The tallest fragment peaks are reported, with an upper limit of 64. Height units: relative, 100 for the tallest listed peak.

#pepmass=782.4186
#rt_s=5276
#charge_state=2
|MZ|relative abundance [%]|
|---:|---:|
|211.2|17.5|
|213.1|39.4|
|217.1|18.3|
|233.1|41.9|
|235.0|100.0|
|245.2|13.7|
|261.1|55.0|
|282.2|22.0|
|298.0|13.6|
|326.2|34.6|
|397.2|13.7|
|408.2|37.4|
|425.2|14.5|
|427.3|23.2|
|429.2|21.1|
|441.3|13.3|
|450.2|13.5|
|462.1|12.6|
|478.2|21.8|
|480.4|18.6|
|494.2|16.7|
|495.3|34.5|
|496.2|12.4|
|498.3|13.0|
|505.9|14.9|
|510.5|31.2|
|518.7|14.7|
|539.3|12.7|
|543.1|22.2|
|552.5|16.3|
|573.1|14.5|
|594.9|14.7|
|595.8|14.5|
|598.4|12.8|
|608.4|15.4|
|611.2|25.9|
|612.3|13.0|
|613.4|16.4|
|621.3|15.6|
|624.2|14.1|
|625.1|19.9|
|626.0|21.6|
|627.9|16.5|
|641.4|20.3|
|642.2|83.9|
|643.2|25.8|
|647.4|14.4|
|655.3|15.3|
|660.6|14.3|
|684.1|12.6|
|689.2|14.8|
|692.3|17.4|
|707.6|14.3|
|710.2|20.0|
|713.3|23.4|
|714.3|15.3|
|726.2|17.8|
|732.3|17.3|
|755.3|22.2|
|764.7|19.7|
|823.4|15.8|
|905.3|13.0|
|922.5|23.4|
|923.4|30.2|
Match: LVLVDTPLAPYFSE, 0.99
Chemical formula: C75H114N14O22 | Calculated monoisotopic mass: 1562.8232 Da | Intensity explained: 30% | Cleavages seen: 7 of 13 | Peptide ends: one end was not made by the enzyme
Peak labels: y_2 235.0; y_5 642.2; b_2 213.1; b_3 326.2; y_8 923.4; y_5 M+1 643.2; b_9 922.5; y_6 713.3; b_6 641.4; a_6 613.4; b_4 425.2; y_5-H2O 624.2

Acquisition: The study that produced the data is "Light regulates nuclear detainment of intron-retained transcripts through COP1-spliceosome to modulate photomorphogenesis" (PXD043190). Taxonomy: Arabidopsis thaliana. Sample conditions: genotype: DCS6 overexpression (YFP tag); treatment: immunoprecipitation bait DCS6 (YFP tag). Digest: trypsin. Acquired on Orbitrap Fusion with HCD. Low-resolution MS/MS; allow 0.5 m/z on fragment masses.